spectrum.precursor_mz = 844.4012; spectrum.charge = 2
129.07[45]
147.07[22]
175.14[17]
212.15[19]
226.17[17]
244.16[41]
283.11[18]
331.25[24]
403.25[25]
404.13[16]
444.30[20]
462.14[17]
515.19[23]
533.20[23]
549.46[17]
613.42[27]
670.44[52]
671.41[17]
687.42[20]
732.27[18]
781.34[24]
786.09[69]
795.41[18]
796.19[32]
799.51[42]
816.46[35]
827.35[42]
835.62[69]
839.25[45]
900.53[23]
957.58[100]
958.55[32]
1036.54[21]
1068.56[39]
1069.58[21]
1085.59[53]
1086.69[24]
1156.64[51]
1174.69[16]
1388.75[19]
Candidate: GNLETHEDSQVFSPK, fairly confident
Mods: none
Theoretical neutral mass: 1686.7849 Da
Precursor mass error: +1.7 ppm
Matched intensity: 24%
Cleavages seen: 6 of 14
Source protein: Zinc finger CCCH domain-containing protein 13 (Zc3h13, E9Q784)
Residues: 1057-1071
Measured neutral mass: 1686.788 Da
Order not fixed by the main ion series: G1-T5, D8-F12
Peak annotations: 147.07 = y1, 244.16 = y2, 331.25 = y3, 1036.54 = y9, 515.19 = b5, 781.34 = b7, 129.07 = y1-H2O, 226.17 = y2-H2O, 687.42 = y6-H2O, 835.62 = precursor-H2O(2+)

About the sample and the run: The sample was obtained from Mus musculus. Sample conditions: strain: TX1072 female embryonic stem cell line or derived clone; material: embryonic stem cell nuclear extract; extract: anti-FLAG immunoprecipitation, on-bead digest. enzyme=trypsin. Tandem mass spectra were obtained on Orbitrap Fusion by means of HCD fragmentation. Expect fragment mass errors of up to 0.5 m/z.